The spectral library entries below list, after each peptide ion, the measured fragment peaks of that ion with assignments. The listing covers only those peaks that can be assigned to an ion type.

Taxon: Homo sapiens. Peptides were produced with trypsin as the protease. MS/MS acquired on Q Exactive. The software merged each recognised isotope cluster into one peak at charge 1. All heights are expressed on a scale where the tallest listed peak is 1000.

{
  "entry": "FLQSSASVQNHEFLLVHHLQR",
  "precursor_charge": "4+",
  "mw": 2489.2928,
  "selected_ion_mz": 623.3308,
  "peaks": [[175.118,140,"y1"],[228.133,109,"VQ internal"],[233.164,486,"a2"],[261.159,164,"b2"],[416.260,87,"y3"],[553.321,183,"y4"],[690.376,453,"y5"],[772.417,98,"y6-NH3"],[902.529,75,"y7"],[1162.680,144,"y9"],[1653.865,274,"y13-NH3"],[1670.882,162,"y13"],[1769.945,111,"y14"],[1856.981,584,"y15"],[1928.014,314,"y16"],[2015.054,541,"y17"],[2102.080,398,"y18"],[2213.121,1000,"y19-NH3"]]
}
Estimated probability: 0.99

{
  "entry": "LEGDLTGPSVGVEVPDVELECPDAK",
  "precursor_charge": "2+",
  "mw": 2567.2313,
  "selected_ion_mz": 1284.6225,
  "peaks": [[218.149,40,"y2"],[302.098,40,"EGD internal"],[387.185,31,"a4"],[397.170,32,"b4-H2O"],[415.180,98,"b4"],[430.228,154,"y4"],[441.197,27,"EVPD internal"],[533.235,156,"y5"],[611.303,37,"b6-H2O"],[662.280,55,"y6"],[686.330,37,"b7"],[775.363,102,"y7"],[904.401,89,"y8"],[951.476,127,"b10-H2O"],[969.482,97,"b10"],[970.465,41,"y19++"],[1003.462,66,"y9"],[1125.579,33,"b12"],[1215.550,868,"y11"],[1276.108,27,"p-NH3++"],[1314.620,228,"y12"],[1353.685,32,"b14"],[1443.661,316,"y13"],[1542.730,69,"y14"],[1599.744,1000,"y15"],[1698.816,93,"y16"],[1882.897,124,"y18"],[1939.910,300,"y19"],[2040.989,52,"y20"]]
}
Estimated probability: 0.99

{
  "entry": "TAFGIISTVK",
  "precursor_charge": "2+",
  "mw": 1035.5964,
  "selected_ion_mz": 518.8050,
  "peaks": [[145.096,666,"a2"],[147.112,66,"y1"],[173.091,369,"b2"],[173.127,27,"IS-CO internal"],[201.122,42,"IS internal"],[205.096,68,"FG internal"],[246.180,42,"y2"],[318.180,105,"FGI internal"],[320.159,23,"b3"],[347.227,76,"y3"],[432.760,91,"y8++"],[434.260,210,"y4"],[547.344,308,"y5"],[660.427,196,"y6"],[717.447,845,"y7"],[864.516,1000,"y8"]]
}
Estimated probability: 0.99